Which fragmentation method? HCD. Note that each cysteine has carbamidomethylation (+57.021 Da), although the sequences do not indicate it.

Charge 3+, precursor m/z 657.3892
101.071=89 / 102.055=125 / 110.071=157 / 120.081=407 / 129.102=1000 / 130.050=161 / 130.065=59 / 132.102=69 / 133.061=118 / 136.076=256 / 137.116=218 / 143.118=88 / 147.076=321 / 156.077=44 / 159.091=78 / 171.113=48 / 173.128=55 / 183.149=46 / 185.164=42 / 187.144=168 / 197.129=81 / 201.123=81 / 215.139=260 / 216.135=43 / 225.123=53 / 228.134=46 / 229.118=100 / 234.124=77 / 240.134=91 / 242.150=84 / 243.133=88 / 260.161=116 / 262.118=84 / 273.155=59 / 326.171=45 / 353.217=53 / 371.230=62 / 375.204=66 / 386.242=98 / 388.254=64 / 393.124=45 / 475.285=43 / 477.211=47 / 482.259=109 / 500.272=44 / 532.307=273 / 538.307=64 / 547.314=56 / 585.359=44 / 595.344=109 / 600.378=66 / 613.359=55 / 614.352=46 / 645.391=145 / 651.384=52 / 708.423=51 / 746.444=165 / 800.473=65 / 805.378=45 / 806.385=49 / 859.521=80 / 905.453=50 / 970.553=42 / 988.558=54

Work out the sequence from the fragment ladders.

Precursor neutral mass is 1969.146 Da (m/z 657.3892, charge state 3+).

y ladder from the C-terminus, baseline water + proton = 19.018:
y1 147.076: +128.058 = Q
y2 260.161: +113.085 = L/I
y3 388.254: +128.093 = K
y4 475.285: +87.031 = S
y5 532.307: +57.022 = G
y6 645.391: +113.084 = L/I
y7 746.444: +101.053 = T
y8 859.521: +113.077 = L/I
y9 988.558: +129.037 = E
Mass difference, last y ion to MH+: 981.60 = a stretch that the mass alone does not identify

The b-ion series, read from the N-terminus, with a start of 1.007 (one proton):
b2 243.133: +242.126 = a gap (could be E + L/I, or K + N, in either order)
b3 371.230: +128.097 = K
b4 500.272: +129.042 = E
b5 613.359: +113.087 = L/I

From b 613.359, y 988.558 and the neutral mass: 369.24 = a stretch that the mass alone does not identify

What the steps support is <242.126>KEL<369.24>ELTLGSKLQ; they leave the rest open. L = Leu or Ile.

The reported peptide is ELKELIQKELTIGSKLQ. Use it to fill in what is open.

242.126 = EL (calculated 242.127)
369.24 = IQK (calculated 369.238)
The whole peptide comes to 1969.146 Da, against 1969.146 measured.

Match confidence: confident, 99%
Explained peaks: immonium Q (101.07); a1 (102.06); y1-NH3 (130.05); y1 (147.08); a2 (215.14); b2-H2O (225.12); y2-H2O (242.15); b2 (243.13); y2 (260.16); internal GSK (273.16); b3-H2O (353.22); b3 (371.23); y3 (388.25); y4 (475.29); b4-H2O (482.26); b4 (500.27); y5 (532.31); b9-H2O^2+ (547.31); a5 (585.36); b5-H2O (595.34); b5 (613.36); y11-NH3^2+ (614.35); y6 (645.39); p-H2O^3+ (651.38); b6-H2O (708.42); y7 (746.44); y14^2+ (800.47); y8 (859.52); y9-H2O (970.55); y9 (988.56)